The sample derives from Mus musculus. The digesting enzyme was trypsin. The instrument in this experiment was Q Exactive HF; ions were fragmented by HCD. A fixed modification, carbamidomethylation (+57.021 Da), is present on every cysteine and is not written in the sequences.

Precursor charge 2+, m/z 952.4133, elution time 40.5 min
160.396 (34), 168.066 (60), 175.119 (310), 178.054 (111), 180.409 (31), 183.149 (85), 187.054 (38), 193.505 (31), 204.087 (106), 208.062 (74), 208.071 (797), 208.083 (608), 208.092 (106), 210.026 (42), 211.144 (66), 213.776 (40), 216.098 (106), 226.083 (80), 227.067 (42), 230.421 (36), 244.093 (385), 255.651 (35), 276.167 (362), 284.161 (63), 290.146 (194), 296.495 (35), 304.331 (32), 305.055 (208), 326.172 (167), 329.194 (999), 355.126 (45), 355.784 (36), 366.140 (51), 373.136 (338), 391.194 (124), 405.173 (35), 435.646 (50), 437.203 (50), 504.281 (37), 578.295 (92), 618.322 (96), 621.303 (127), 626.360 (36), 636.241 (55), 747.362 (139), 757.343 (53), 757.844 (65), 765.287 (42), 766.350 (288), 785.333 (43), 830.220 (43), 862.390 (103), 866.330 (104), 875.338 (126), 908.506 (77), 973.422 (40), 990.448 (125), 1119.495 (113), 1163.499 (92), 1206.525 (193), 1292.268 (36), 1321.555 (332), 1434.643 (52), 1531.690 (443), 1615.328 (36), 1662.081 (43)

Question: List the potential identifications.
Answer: NEEPIDSEQDENIDTR [0.99]

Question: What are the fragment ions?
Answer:
175.119 y1
276.167 y2
391.194 y3
504.281 y4
618.322 y5
747.362 y6
862.390 y7
990.448 y8
1119.495 y9
1206.525 y10
1321.555 y11
1434.643 y12
1531.690 y13
766.350 y13²⁺
244.093 b2
373.136 b3
785.333 b7
973.422 y8-NH3
757.343 y13-H2O²⁺
226.083 b2-H2O
227.067 b2-NH3
355.126 b3-H2O
216.098 a2
183.149 int PI-CO
211.144 int PI
326.172 int PID
757.844 y13-H2O²⁺+i

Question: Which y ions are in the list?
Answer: y1, y2, y3, y4, y5, y6, y7, y8, y9, y10, y11, y12 and y13.

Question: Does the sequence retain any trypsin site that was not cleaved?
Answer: It has none.